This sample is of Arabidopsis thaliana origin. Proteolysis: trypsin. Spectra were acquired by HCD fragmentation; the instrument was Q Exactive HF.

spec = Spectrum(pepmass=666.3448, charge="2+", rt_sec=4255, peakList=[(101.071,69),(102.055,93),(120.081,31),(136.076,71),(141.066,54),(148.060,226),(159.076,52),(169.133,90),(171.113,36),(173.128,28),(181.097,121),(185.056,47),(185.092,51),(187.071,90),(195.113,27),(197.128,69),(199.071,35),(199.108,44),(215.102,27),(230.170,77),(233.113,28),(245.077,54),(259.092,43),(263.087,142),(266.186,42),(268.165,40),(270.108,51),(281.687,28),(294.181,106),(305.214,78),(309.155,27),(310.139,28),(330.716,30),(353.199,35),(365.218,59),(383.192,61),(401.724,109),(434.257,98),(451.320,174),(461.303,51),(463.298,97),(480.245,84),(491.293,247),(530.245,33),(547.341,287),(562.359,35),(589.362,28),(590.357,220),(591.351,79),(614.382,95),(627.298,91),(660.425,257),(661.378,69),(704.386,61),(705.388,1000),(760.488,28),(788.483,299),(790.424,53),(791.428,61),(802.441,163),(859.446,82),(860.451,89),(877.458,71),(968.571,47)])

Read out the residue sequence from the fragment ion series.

The precursor m/z of 666.3448 at charge 2+ translates to a neutral mass of 1330.675 Da.

Here is the y series, read from the C-terminus and starting from water plus a proton (19.018):
y1 148.060: +129.042 = E
y2 263.087: +115.027 = D
y 530.245: +267.158 = an unresolved gap
y 627.298: +97.053 = P
Mass difference, last y ion to MH+: 704.38 = an unresolved gap

b series (read from the N-terminus; start 1.007, a proton):
b1 491.293: +490.286 = W with the terminal +304.21
b2 590.357: +99.064 = V
b3 705.388: +115.031 = D
b4 802.441: +97.053 = P

Combined: (tmtpro)-WVDP[267.158]DE. These steps give only the mass of each gap.

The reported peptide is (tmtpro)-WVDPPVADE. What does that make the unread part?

- PVA: calculated 267.158, observed 267.158
Whole peptide: calculated 1330.673 Da, measured 1330.675.

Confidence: high, 99%
Interpreted peaks: b3 = 705.388 | b1 = 491.293 | y1 = 148.060 | b2 = 590.357 | b4 = 802.441 | y2 = 263.087 | internal-PPV = 294.181 | a1 = 463.298 | imm E = 102.055 | y6 = 627.298 | internal-PPVAD = 480.245 | whole tag = 305.214 | internal-PVAD = 383.192 | internal-PPVA = 365.218 | y2-H2O = 245.077 | internal-PVA = 268.165 | y5 = 530.245 | internal-DPP = 310.139